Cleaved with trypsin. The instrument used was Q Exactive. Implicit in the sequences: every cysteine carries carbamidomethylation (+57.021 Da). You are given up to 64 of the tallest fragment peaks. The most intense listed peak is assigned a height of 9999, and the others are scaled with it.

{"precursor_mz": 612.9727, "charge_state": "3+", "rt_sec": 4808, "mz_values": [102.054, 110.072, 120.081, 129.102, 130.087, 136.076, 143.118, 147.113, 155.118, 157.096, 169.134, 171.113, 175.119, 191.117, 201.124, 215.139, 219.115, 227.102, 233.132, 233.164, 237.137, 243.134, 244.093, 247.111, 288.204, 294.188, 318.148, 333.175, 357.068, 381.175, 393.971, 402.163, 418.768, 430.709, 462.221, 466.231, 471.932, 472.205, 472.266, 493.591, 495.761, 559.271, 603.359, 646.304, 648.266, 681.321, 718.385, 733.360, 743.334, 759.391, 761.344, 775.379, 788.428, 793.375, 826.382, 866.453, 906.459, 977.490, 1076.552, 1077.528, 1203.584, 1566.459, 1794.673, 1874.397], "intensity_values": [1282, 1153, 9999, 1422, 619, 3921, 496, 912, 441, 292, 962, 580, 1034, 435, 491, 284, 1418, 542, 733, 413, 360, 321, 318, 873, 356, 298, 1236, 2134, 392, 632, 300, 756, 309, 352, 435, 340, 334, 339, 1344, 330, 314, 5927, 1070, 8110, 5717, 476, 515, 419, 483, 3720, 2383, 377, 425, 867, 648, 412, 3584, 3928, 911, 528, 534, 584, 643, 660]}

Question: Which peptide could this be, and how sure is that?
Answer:
1. M[+15.9949]VATNDIVAFLSPEGEK (secure)

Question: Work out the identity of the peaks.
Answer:
y1+: 147.113
y3+: 333.175
y4+: 462.221
y5+: 559.271
y6+: 646.304
y7+: 759.391
y8+: 906.459
y9+: 977.490
y10+: 1076.552
b2+: 247.111
b3+: 318.148
b6+: 648.266
b7+: 761.344
y1-H2O+: 129.102
y1-NH3+: 130.087
b7-H2O+: 743.334
a2+: 219.115
int VA-CO: 143.118
int VA: 171.113
int LS: 201.124
int PE: 227.102
int ATND: 402.163
imm(E): 102.054
imm(F): 120.081

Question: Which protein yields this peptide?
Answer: Dynein heavy chain at 16F (Dhc16F, Q9VWZ3), residues 1185 to 1201.

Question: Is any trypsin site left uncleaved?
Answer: None were missed.